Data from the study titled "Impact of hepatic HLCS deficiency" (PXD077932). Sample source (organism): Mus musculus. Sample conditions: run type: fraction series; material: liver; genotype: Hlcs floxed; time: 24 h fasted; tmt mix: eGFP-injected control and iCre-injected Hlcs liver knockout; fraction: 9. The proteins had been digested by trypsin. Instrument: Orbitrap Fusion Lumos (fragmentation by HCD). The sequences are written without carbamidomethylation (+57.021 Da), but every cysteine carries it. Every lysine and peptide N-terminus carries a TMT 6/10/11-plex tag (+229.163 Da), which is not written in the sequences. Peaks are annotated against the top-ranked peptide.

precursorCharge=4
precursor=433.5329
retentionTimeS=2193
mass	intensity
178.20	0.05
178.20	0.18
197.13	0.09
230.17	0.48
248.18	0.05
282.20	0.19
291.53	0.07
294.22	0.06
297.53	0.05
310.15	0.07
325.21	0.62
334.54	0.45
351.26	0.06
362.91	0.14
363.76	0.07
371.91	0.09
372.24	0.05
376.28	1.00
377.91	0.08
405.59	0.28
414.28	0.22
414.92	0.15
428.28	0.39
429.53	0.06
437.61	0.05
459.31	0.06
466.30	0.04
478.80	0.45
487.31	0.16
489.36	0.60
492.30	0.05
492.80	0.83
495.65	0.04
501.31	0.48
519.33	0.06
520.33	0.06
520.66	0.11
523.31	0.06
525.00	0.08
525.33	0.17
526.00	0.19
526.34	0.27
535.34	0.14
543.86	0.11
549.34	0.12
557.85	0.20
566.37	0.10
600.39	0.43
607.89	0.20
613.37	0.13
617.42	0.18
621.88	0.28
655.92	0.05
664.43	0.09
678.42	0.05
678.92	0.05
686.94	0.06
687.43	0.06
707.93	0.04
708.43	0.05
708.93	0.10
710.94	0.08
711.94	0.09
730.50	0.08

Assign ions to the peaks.
376.28: y1 +K, 489.36: y2 +L, 617.42: y3 +Q, 730.50: y4 +I, 294.22: b1++ +K, 291.53: b3+++ +RE, 501.31: b4++ +E, 334.54: b4+++, 557.85: b5++ +I, 372.24: b5+++, 621.88: b6++ +Q, 414.92: b6+++, 678.42: b7++ +L, 600.39: y3-NH3, 363.76: b2-NH3++, 428.28: b3-NH3++, 492.30: b4-H2O++, 492.80: b4-NH3++, 549.34: b5-NH3++, 613.37: b6-NH3++, 230.17: intact tag, 678.92: b7++ isotope

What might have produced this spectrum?
KREEIQLK
Conf.: high, 99%
Runners-up: none found

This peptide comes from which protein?
Torsin-1B (Tor1b, Q9ER41), residues 234 to 241.